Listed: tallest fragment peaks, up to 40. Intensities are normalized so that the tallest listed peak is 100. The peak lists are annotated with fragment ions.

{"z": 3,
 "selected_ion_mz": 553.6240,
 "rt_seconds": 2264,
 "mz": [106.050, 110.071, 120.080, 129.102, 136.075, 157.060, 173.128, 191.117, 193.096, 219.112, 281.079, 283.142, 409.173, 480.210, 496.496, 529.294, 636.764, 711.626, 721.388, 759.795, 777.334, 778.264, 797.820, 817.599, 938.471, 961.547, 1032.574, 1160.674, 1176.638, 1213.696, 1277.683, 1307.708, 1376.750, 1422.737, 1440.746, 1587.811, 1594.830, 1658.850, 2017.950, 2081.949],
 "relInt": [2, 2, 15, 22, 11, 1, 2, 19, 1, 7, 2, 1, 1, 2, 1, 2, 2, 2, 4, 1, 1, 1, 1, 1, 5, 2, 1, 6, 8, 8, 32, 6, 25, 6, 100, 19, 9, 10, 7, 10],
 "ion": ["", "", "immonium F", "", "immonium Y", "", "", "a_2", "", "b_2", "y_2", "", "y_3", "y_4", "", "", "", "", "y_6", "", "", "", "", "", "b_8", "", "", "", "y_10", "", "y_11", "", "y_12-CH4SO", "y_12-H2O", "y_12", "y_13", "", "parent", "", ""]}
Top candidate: AFYTLARDIKAKM[Oxidation]D - confident, 99%
PTMs: oxidation on M13 | Calculated mass: 1657.8498 Da | Mass error: +0.2 ppm | Share of listed intensity explained: 74% | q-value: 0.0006 | Order not shown by the fragments: L5-D8, I9-K10, M13-D14

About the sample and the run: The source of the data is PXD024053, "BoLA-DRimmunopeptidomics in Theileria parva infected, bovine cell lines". Taxonomy: Bos taurus. Protease treatment was omitted before the peptides were measured.